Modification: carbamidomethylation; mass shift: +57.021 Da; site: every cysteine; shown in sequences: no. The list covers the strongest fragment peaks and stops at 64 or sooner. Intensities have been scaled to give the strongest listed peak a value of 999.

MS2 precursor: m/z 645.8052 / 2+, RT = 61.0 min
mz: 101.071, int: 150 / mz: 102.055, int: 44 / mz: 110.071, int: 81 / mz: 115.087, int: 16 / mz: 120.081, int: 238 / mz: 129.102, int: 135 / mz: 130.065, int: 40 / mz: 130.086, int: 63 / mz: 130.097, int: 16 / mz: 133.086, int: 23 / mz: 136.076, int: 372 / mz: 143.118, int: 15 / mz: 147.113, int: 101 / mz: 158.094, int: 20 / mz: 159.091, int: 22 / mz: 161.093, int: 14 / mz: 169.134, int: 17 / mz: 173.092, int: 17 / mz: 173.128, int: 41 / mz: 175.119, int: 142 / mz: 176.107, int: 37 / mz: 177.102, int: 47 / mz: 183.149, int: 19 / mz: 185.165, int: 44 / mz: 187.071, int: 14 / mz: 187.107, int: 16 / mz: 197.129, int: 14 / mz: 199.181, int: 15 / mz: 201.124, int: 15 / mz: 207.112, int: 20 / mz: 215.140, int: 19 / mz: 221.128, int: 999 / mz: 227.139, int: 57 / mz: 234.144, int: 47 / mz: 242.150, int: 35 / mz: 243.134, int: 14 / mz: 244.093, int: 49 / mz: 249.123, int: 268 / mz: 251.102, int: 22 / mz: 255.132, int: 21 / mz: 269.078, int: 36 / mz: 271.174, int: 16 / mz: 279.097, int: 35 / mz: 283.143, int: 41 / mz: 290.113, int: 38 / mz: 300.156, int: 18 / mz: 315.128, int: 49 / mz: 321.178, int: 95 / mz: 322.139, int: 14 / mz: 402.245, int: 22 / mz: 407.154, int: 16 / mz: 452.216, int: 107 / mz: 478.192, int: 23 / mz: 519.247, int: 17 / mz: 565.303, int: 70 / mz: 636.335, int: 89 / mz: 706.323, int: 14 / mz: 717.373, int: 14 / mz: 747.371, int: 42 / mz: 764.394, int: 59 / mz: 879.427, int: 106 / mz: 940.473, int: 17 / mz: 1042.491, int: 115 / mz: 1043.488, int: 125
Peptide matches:
  TFYN(deam)QAIMSSK (confidence 0.98)
Mods: deamidation on N4; Formula: C57H87N13O19S; Intensity explained: 75%; Protein match: Methylcrotonoyl-CoA carboxylase beta chain, mitochondrial (MCCC2, Q9HCC0); Protein positions: 194-204; Taxon: Homo sapiens; Order not fixed by the main ion series: T1-F2
Identified fragments: y(1) 147.113; y(2) 234.144; y(3) 321.178; y(4) 452.216; y(5) 565.303; y(6) 636.335; y(7) 764.394; y(8) 879.427; y(9) 1042.491; b(2) 249.123; y(1)-H2O 129.102; y(1)-NH3 130.086; y(7)-NH3 747.371; a(2) 221.128; int N(deam)Q 244.093; int YN(deam)-CO 251.102; int YN(deam) 279.097; int N(deam)QA 315.128; int YN(deam)Q 407.154; int YN(deam)QA 478.192; imm(Q) 101.071; imm(F) 120.081; imm(Y) 136.076; y(9) iso1 1043.488

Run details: Species of origin: Homo sapiens. Peptides were generated by digestion with trypsin. Acquired with HCD fragmentation.